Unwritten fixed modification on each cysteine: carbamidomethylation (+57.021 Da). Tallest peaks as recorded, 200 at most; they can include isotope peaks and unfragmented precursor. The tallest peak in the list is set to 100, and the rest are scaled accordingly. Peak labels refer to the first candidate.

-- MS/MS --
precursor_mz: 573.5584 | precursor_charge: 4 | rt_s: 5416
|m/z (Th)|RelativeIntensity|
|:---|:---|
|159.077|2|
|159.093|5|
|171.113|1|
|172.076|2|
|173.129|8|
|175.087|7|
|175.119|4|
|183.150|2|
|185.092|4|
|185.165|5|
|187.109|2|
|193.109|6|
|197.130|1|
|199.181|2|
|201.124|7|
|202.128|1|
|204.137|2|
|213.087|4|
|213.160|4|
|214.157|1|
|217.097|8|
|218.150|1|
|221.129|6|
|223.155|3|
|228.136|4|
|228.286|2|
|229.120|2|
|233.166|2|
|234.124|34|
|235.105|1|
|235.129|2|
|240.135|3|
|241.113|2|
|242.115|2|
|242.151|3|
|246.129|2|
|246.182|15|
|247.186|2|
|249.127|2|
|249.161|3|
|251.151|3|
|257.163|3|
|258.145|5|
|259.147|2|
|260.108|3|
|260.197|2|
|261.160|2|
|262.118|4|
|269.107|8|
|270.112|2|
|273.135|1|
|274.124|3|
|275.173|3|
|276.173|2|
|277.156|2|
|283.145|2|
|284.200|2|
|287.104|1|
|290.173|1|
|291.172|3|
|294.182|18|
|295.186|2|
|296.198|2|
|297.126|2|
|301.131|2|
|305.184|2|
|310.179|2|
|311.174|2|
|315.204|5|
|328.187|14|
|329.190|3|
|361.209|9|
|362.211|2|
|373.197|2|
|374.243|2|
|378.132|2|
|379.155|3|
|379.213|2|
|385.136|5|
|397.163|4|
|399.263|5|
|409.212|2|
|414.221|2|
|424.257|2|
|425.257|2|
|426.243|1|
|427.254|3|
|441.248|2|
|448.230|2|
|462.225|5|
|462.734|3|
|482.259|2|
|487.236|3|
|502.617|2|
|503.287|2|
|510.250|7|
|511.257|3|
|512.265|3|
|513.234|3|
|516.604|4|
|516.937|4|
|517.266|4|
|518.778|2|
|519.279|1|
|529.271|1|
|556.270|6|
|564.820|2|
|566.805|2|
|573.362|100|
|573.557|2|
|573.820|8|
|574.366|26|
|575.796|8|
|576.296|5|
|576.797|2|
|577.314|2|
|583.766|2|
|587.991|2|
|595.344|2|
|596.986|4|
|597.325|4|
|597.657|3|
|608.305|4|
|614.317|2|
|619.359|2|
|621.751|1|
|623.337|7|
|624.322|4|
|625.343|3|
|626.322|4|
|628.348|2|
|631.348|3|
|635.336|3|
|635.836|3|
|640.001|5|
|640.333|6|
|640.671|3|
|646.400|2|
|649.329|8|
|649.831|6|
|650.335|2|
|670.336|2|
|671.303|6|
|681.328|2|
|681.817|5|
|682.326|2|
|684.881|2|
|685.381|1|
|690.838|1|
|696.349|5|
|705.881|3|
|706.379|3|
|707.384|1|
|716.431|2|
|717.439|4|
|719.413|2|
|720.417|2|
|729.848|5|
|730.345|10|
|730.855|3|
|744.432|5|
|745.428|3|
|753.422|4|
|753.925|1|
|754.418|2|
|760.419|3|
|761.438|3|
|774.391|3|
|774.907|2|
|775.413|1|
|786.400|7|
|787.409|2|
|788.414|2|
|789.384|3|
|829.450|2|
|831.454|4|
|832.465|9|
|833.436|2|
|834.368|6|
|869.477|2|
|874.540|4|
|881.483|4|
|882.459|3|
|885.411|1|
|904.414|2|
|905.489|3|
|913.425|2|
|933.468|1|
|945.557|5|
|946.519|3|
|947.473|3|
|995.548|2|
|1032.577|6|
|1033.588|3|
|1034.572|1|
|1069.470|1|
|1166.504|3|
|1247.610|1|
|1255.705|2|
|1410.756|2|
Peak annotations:
y2+ 275.173
y3+ 374.243
y4+ 503.287
y5+ 631.348
y6+ 744.432
y7+ 881.483
y7++ 441.248
y10+ 1255.705
y10++ 628.348
y11++ 684.881
y12++ 753.422
y12+++ 502.617
b2+ 269.107
b3+ 397.163
b4+ 510.250
b5+ 623.337
b6+ 786.400
b7++ 462.225
b8++ 518.778
b9++ 575.796
b10++ 649.329
b11+ 1410.756
b11++ 705.881
b12++ 774.391
b12+++ 516.604
b14+++ 596.986
b15+++ 640.001
y2-H2O+ 257.163
y2-NH3+ 258.145
y5-NH3+ 614.317
b3-H2O+ 379.155
a2+ 241.113
a4+ 482.259
a5+ 595.344
parent++++ 573.557
int. HLQ 379.213
int. HINF 512.265
y2-NH3+ M+1 259.147
b2+ M+1 270.112
b4+ M+1 511.257
b12+++ M+1 516.937
b8++ M+1 519.279
b9++ M+1 576.296
b9++ M+2 576.797
b14+++ M+1 597.325
b14+++ M+2 597.657
b15+++ M+1 640.333
b15+++ M+2 640.671
b10++ M+1 649.831
b10++ M+2 650.335
y11++ M+1 685.381
b11++ M+1 706.379
y12++ M+1 753.925
b6+ M+1 787.409
b6+ M+2 788.414
Suggested sequence: HMQLIYHINFLHLQEVQK
Chance of being right: 0.99
Modifications: none; Calculated mass: 2290.2045 Da; Explained intensity: 23%; Protein: Alpha-1,4 glucan phosphorylase (100144545, B2CMB5); Location: 399-416; Organism: Bombyx mori; Residues whose order the peaks leave open: H1-M2, Q17-K18

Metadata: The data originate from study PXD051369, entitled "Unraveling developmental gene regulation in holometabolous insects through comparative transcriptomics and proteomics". Sample origin: Bombyx mori. Sample conditions: material: whole animal; time: pupa, day 3 post-pupation; stage: pupa. Peptides were produced with trypsin as the protease. The instrument was Orbitrap Exploris 480, and the fragmentation method was HCD.